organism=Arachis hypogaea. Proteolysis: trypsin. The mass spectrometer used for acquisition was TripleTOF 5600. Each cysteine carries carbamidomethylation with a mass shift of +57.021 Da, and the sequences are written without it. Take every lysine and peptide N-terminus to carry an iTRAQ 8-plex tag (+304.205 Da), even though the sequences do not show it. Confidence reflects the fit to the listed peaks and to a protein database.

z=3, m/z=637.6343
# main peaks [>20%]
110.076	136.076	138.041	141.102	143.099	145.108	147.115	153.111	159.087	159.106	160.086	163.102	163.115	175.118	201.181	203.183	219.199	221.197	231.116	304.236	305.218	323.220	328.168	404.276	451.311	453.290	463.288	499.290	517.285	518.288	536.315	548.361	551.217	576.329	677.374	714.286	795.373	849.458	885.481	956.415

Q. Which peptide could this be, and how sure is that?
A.
1) VGDESYELYCSER: 0.90

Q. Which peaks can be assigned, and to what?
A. 175.118 is y1, 551.217 is y4, 714.286 is y5, 956.415 is y7, 404.276 is b1, 576.329 is b3, 136.076 is imm Y

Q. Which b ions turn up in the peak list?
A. b1 and b3.

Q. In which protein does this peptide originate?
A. alanine transaminase (Ahy_A02g009562, A0A445EHH3), residues 423 to 435; the same sequence is also encoded elsewhere (other genes: 1).

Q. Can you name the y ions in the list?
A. y1, y4, y5 and y7.